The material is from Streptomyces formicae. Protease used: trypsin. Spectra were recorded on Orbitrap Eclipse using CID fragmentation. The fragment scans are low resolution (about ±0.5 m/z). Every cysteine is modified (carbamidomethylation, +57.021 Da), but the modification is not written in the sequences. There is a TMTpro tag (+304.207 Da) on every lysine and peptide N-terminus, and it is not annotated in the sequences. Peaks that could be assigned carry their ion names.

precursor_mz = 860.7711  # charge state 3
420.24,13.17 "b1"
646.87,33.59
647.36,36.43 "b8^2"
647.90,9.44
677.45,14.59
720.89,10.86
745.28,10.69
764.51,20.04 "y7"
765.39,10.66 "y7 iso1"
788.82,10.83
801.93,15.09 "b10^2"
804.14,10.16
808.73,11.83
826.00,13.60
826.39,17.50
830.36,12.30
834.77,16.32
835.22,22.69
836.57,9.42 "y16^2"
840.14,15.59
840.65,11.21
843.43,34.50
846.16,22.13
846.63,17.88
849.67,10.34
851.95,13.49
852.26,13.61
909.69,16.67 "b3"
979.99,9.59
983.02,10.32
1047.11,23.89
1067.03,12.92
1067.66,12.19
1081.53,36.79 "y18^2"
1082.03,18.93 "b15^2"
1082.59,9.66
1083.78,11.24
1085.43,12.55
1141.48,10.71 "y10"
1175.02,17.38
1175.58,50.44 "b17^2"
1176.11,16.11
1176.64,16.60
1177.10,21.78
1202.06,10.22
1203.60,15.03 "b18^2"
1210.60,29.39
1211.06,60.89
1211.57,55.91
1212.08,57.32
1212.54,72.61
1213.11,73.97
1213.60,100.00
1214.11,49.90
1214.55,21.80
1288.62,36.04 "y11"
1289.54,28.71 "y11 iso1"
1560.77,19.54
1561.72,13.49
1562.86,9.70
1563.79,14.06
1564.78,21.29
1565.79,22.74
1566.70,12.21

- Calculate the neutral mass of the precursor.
  First m/z − 1.00728, then × 3: 2579.291 Da.

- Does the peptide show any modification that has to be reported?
  Modifications to report: none.

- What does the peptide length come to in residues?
  Peptide length = 19 residues.

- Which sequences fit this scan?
  DKGGPGGDFYDVFQAGEGR (confidence 0.99)

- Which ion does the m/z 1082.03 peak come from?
  At m/z 1082.03 the ion is b15^2, which denotes the first 15 residues (DKGGPGGDFYDVFQA), charge 2+.